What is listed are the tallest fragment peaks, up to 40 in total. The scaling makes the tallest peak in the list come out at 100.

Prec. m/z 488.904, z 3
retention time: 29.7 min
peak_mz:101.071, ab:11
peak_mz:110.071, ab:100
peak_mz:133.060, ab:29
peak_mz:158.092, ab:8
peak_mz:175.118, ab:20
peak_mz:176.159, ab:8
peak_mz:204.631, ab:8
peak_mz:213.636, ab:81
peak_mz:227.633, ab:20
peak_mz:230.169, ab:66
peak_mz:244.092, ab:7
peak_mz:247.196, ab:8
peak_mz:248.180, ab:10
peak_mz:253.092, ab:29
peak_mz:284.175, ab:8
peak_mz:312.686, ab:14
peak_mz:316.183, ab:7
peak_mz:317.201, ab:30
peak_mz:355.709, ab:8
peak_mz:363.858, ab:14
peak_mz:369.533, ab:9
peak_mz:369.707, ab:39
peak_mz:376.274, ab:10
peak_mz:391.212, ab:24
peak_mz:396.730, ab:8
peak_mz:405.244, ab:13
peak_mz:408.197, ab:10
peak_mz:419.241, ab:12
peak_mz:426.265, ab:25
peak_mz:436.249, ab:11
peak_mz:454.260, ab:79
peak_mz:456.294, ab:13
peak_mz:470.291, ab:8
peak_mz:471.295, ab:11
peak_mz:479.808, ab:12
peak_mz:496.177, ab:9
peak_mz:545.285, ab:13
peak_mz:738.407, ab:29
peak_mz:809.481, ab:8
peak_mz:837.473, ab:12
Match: [TMT6plex]-SHLGNVHDQDN 99%
Modified residues: a TMT 6/10/11-plex tag on the N-terminus | Formula: C57[13C]4H94N19[15N]O22 | Matched intensity: 67% | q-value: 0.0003 | Protein's organism: Mus musculus
Assignments: 110.07 [H immonium]; 454.26 [b2]; 230.17 [cleaved tag]; 369.71 [b5++]; 317.20 [b1]; 253.09 [internal HD]; 738.41 [b5]; 133.06 [y1]; 426.27 [a2]; 227.63 [b2++]; 312.69 [b4++]; 545.29 [b8++]; 837.47 [b6]; 419.24 [b6++]; 101.07 [Q immonium]; 436.25 [b2-H2O]; 408.20 [internal GNVH]; 496.18 [internal HDQD]; 284.18 [b3++]; 809.48 [a6]; 244.09 [internal DQ]

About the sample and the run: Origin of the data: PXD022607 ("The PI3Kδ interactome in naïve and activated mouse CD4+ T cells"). Sample organism: Mus musculus. Conditions of this sample: material: CD4+ T cell blasts; extract: streptavidin affinity purification; mixed: p110δ-AviTag vs control pull-down, unstimulated vs TCR-stimulated. The digest was prepared with trypsin. The fragmentation method was HCD, and the measurements were made on Q Exactive Plus.